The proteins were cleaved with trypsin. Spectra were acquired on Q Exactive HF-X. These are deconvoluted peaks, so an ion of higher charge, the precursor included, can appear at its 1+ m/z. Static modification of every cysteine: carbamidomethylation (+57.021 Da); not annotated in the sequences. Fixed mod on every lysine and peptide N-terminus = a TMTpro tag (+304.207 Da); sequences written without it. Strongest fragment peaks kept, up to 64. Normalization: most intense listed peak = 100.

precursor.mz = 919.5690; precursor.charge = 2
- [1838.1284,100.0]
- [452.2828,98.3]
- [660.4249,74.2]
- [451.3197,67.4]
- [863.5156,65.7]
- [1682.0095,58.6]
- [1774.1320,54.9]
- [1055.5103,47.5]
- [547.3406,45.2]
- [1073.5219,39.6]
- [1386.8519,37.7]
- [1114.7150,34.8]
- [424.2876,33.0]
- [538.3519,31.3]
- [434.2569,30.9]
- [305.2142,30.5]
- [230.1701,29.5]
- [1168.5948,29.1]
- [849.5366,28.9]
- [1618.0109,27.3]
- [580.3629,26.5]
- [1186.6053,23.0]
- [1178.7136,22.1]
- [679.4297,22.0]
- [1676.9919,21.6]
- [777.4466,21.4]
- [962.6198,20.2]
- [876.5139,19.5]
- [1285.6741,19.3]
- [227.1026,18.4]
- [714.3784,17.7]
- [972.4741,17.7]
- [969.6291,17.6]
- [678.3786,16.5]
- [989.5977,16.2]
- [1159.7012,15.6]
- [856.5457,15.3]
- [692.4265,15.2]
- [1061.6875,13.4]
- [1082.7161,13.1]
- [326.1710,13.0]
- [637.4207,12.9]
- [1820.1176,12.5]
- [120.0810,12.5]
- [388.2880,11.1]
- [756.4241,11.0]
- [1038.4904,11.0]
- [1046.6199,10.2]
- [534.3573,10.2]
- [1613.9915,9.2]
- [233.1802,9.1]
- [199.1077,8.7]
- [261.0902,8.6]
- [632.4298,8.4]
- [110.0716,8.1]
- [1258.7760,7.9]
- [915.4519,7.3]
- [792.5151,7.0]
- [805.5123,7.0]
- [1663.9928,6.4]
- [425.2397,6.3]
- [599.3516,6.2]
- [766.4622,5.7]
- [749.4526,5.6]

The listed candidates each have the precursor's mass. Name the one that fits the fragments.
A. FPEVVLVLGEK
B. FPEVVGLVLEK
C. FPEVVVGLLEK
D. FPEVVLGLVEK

FPEVVLGLVEK, labeled D.

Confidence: very high
Fragment assignments:
120.0810 F immonium
305.2142 tag ion
326.1710 int(PEV)
424.2876 a1
425.2397 int(PEVV)
451.3197 y1
452.2828 b1
580.3629 y2
678.3786 b3
679.4297 y3
749.4526 a4
777.4466 b4
792.5151 y4
849.5366 y5
876.5139 b5
962.6198 y6
989.5977 b6
1046.6199 b7
1061.6875 y7
1159.7012 b8
1258.7760 b9
1386.8519 y10
1838.1284 precursor